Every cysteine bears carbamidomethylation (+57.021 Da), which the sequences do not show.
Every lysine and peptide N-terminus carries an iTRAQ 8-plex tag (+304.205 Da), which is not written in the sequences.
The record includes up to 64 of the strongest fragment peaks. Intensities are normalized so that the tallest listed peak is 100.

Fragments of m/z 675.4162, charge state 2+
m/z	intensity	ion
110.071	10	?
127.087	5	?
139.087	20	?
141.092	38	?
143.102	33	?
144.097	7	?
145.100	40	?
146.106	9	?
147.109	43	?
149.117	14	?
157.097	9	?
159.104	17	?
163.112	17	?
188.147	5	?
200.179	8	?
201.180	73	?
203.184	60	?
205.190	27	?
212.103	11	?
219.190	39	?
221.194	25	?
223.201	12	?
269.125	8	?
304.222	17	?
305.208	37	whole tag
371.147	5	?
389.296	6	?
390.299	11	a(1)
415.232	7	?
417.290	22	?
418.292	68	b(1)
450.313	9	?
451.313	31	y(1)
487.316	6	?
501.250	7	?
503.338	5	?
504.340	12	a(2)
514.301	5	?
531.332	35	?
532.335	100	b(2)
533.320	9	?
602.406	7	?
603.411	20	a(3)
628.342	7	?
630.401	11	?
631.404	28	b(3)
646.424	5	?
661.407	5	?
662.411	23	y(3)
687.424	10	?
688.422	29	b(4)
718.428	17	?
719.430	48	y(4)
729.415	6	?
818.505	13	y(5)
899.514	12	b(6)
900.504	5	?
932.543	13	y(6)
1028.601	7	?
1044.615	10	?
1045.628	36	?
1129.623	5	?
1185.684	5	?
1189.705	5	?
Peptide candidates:
* LNVGPNK (98%)
Modifications: only the fixed ones | Theoretical neutral mass: 1348.8288 Da | Precursor error: -8.1 ppm | Cleavages seen: 5 of 6 | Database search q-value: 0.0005

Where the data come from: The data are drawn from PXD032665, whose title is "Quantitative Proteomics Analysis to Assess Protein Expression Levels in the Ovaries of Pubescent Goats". Biological source: Capra hircus. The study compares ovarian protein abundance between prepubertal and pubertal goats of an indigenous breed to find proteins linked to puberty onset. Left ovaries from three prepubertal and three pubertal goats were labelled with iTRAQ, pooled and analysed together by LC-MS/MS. Cleaved with trypsin. These spectra were measured on Q Exactive HF.